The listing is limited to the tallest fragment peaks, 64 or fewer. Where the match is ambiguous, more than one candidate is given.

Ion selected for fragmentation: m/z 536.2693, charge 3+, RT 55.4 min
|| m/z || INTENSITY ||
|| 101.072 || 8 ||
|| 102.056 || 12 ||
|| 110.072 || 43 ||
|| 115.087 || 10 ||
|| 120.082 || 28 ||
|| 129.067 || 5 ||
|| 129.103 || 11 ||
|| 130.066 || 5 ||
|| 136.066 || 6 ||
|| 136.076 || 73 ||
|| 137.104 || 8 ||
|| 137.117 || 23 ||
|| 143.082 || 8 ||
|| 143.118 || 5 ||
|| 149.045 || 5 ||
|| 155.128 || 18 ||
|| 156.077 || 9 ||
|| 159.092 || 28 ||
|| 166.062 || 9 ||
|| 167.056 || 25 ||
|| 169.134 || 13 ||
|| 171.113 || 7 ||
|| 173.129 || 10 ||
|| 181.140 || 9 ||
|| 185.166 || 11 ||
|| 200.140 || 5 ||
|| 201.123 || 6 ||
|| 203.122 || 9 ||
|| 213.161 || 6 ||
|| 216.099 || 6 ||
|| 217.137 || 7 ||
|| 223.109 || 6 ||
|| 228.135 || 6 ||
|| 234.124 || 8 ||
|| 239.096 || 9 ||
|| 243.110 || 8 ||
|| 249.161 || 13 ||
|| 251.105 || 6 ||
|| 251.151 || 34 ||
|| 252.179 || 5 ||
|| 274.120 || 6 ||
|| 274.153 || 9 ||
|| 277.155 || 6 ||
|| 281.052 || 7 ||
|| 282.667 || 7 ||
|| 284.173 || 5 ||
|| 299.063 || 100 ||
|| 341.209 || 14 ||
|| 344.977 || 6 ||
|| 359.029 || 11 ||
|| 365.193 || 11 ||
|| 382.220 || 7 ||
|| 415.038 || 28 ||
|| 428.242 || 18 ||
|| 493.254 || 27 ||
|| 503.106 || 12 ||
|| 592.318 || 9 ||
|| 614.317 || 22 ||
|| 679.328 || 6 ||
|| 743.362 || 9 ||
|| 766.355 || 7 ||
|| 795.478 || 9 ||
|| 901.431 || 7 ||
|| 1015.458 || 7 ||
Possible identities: {"LHNQVNGTEWSWK(+8)": "near certain, 99%"}
Formula: C66[13C]6H103N19[15N]2O21
Error: +5.1 ppm
Cleavages seen: 10 of 12
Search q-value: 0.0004
From protein: Exportin-1 (XPO1, O14980)
Protein positions: 480-492
Species: Homo sapiens
Observed mass: 1605.786 Da
Stretches of unproven order: L1-H2, G7-T8
Fragment ions:
ion	m/z
y1	155.128
y2	341.209
y3	428.242
y4	614.317
y5	743.362
y7	901.431
y8	1015.458
b2	251.151
b3	365.193
b4	493.254
b5	592.318
y1-18	137.117
imm Q	101.072
imm E	102.056
imm H	110.072
imm W	159.092

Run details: Sample origin: Homo sapiens. Experimental condition: strain: SNU-16; material: cells; health: stomach cancer; fraction: fraction 6. The proteins were cleaved with trypsin. Mass spectrometer: Q Exactive. Fragmentation method: HCD.